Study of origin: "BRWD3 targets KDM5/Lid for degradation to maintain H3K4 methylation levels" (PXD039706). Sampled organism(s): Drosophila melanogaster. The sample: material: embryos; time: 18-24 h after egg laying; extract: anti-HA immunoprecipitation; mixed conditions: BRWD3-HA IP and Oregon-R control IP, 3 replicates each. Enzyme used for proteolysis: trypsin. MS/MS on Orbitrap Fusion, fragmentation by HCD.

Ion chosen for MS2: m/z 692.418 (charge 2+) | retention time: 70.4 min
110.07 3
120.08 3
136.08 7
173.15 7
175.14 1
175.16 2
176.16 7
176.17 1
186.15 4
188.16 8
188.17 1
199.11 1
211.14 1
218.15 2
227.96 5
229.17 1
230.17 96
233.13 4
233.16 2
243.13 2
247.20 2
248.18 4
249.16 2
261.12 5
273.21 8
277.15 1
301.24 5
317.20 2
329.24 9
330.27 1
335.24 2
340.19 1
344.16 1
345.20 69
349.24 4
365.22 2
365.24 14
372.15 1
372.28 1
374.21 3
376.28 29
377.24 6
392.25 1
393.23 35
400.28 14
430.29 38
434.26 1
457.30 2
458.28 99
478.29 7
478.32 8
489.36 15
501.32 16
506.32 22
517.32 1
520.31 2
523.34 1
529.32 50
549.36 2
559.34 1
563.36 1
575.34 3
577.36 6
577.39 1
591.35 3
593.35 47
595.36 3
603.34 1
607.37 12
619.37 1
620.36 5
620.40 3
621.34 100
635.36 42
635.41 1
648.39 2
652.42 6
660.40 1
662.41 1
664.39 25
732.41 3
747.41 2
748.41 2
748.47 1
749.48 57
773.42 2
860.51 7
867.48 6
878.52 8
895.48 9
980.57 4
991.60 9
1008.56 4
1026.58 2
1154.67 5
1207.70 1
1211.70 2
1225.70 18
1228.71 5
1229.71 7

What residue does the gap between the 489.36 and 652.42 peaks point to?
The interval measures 163.06 and matches tyrosine (Y), residue mass 163.06.

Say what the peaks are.
376.28 = y1, 489.36 = y2, 652.42 = y3, 749.48 = y4, 878.52 = y5, 991.60 = y6, 393.23 = b1, 506.32 = b2, 635.36 = b3, 732.41 = b4, 895.48 = b5, 1008.56 = b6, 860.51 = y5-H2O, 365.24 = a1, 478.32 = a2, 607.37 = a3, 867.48 = a5, 980.57 = a6, 340.19 = int. LEP, 374.21 = int. PYL, 136.08 = imm(Y), 230.17 = cleaved tag

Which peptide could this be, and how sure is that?
[TMT6plex]-YLEPYLK[TMT6plex]
Confidence: very strong, 99%
Other candidates: none found

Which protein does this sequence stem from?
Cytochrome b-c1 complex subunit 7 (UQCR-14, Q9VXI6), residues 89 to 95.